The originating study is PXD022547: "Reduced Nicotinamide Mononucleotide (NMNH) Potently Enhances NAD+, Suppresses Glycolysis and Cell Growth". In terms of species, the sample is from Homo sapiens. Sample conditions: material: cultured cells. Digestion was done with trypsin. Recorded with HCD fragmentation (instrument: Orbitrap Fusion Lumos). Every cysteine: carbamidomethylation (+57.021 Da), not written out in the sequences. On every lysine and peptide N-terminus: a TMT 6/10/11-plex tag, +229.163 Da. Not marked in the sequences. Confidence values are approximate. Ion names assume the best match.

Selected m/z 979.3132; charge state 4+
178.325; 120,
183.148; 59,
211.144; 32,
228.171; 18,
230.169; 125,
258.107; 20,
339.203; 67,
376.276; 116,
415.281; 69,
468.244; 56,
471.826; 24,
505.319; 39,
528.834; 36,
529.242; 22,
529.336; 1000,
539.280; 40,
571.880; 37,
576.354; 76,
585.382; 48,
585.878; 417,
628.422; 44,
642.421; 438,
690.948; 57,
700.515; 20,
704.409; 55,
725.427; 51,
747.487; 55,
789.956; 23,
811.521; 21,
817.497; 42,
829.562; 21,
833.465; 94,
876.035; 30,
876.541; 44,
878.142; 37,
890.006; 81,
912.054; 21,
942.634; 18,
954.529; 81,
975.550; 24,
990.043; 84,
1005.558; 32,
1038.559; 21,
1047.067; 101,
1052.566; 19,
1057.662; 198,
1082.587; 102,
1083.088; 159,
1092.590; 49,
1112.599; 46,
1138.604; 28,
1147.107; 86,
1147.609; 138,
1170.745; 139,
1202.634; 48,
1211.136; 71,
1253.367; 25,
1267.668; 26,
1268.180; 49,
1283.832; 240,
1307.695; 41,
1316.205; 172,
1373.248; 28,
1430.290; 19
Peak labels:
* 376.28 = y1
* 505.32 = y2
* 576.35 = y3
* 704.41 = y4
* 817.50 = y5
* 1005.56 = y7
* 1092.59 = y8
* 725.43 = y9++
* 789.96 = y10++
* 833.47 = y11++
* 890.01 = y12++
* 954.53 = y13++
* 990.04 = y14++
* 1047.07 = y15++
* 1082.59 = y16++
* 1147.11 = y17++
* 1211.14 = y18++
* 1267.67 = y19++
* 1316.21 = y20++
* 700.52 = b2
* 415.28 = b3++
* 942.63 = b4
* 471.83 = b4++
* 1057.66 = b5
* 529.34 = b5++
* 1170.75 = b6
* 585.88 = b6++
* 1283.83 = b7
* 642.42 = b7++
* 690.95 = b8++
* 747.49 = b9++
* 811.52 = b10++
* 876.04 = b11++
* 1038.56 = y15-NH3++
* 1138.60 = y17-NH3++
* 1202.63 = y18-NH3++
* 1307.70 = y20-NH3++
* 183.15 = int LP-CO
* 211.14 = int LP
* 258.11 = int QE
* 339.20 = int PLQ
* 468.24 = int PLQE
* 539.28 = int PLQEA
* 230.17 = intact tag
* 876.54 = b11++ M+1
* 1083.09 = y16++ M+1
* 1147.61 = y17++ M+1
* 1268.18 = y19++ M+1
Peptide: KLELDILPLQEANAELSEKSGMLQAEK (confident, 99%)
Modifications: only the fixed ones | Theoretical neutral mass: 3913.2257 Da | Precursor error: -0.5 ppm | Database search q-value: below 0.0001 | Neutral mass: 3913.224 Da | Order not shown by the fragments: K1-L2, G21-M22